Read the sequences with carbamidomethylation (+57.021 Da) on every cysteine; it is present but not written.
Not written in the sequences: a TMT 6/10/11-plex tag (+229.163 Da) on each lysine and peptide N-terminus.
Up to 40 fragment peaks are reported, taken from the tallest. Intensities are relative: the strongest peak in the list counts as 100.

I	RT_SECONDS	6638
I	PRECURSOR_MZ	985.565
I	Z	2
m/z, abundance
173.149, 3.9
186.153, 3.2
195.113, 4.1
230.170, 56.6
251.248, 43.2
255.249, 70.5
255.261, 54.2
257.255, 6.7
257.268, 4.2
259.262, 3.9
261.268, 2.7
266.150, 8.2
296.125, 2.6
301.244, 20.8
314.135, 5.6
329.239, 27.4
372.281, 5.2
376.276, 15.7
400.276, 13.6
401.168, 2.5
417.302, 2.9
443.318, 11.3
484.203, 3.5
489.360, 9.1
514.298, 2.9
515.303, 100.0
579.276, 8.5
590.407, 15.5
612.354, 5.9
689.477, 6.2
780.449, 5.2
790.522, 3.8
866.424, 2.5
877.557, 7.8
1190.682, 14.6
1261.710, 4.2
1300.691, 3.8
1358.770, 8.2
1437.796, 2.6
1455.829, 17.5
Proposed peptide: VADPPAPTDSTVTLK
Estimated probability: 0.99
Close rivals: n/a
Formula: C82[13C]8H150N18[15N]2O28
Theoretical neutral mass: 1969.1138 Da
Protein: Heme-binding protein 2 (MGAL_10B078642, A0A8B6H3W8)
Precursor neutral mass: 1969.115 Da
Order taken from the database: P7-D9
Annotated peaks: {"b3": 515.303, "whole tag": 230.170, "b1": 329.239, "a1": 301.244, "y12": 1455.829, "y1": 376.276, "y3": 590.407, "y9": 1190.682, "b2": 400.276, "y2": 489.360, "internal PPAPTD": 579.276, "y11": 1358.770, "internal PPA": 266.150, "y6": 877.557, "y4": 689.477, "b4": 612.354, "internal PTD": 314.135, "a2": 372.281, "b6": 780.449, "y10": 1261.710, "internal PP": 195.113, "y5": 790.522, "internal PTD-H2O": 296.125, "internal PTDS": 401.168}

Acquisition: Sample from Mytilus galloprovincialis. Proteins were digested with trypsin. These spectra were measured on LTQ Orbitrap Elite.